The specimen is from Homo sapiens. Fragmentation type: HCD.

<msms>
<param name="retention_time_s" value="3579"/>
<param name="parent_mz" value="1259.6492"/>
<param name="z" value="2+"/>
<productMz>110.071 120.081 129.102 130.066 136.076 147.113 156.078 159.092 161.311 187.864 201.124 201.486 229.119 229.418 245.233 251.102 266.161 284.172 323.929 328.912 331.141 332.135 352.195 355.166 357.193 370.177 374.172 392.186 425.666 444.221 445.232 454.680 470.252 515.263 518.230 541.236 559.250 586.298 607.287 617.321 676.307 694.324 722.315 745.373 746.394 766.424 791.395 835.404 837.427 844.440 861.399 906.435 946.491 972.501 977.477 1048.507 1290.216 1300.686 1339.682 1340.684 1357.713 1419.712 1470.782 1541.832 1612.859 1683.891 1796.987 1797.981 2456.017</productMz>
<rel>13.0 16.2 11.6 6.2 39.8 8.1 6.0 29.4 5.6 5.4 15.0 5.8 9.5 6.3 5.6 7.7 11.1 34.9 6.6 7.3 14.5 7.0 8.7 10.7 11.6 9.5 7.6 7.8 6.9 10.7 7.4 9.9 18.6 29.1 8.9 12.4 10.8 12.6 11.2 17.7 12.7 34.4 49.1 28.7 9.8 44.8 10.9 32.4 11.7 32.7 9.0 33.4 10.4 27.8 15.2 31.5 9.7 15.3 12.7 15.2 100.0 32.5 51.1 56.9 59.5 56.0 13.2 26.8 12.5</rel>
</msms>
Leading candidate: DLYSGWLAAALGTNLQVQFWHK
P(correct): 99%
Calculated monoisotopic mass: 2517.2805 Da | Error: +1.3 ppm | Organism: Homo sapiens | Observed mass: 2517.284 Da | Order not shown by the fragments: D1-L2, S4-W6, T13-L15
Peak assignments: {"H immonium": 110.07, "F immonium": 120.08, "y1-H2O": 129.10, "Y immonium": 136.08, "y1": 147.11, "W immonium": 159.09, "a2": 201.12, "b2": 229.12, "internal-YS": 251.10, "y2-H2O": 266.16, "y2": 284.17, "internal-SGW": 331.14, "internal-GWL": 357.19, "b3-H2O": 374.17, "b3": 392.19, "y3": 470.25, "b5-H2O": 518.23, "y4": 617.32, "a6": 694.32, "b6": 722.32, "y5": 745.37, "b7": 835.40, "y6": 844.44, "b8": 906.44, "y7": 972.50, "b9": 977.48, "b10": 1048.51, "y10": 1300.69, "y11-H2O": 1339.68, "y11-NH3": 1340.68, "y11": 1357.71, "y12": 1470.78, "y13": 1541.83, "y14": 1612.86, "y15": 1683.89, "y16": 1796.99, "y16 13C": 1797.98}